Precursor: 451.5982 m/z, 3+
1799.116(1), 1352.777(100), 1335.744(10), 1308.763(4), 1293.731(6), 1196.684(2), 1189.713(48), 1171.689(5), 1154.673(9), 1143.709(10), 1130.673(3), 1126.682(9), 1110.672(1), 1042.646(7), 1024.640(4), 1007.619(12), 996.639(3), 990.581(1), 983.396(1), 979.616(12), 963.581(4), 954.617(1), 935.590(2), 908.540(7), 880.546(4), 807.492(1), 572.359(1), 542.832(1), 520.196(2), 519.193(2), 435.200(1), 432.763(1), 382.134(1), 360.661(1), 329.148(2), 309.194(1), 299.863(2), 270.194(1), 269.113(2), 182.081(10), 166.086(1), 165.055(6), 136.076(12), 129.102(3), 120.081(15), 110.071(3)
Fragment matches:
182.08  y1
329.15  y2
1196.68  y9
270.19  b2
1024.64  b8
1171.69  b9
807.49  b6-17
908.54  b7-17
1007.62  b8-17
1154.67  b9-17
996.64  a8
1143.71  a9
1352.78  p
120.08  F immonium
136.08  Y immonium
Call: RLLRERTVFY - strong, 90%
Modified residues: none; Monoisotopic mass: 1351.7725 Da; Bonds covered: 4 of 9; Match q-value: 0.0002; Taxon: Homo sapiens; Precursor neutral mass: 1351.773 Da; Order not shown by the fragments: L3-V8

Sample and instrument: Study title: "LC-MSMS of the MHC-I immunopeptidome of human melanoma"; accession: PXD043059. Organism(s): Homo sapiens. Conditions of this sample: extract: MHC class I immunoprecipitated peptides. Take into account that no protease digestion was applied to these peptides. Instrument: orbitrap.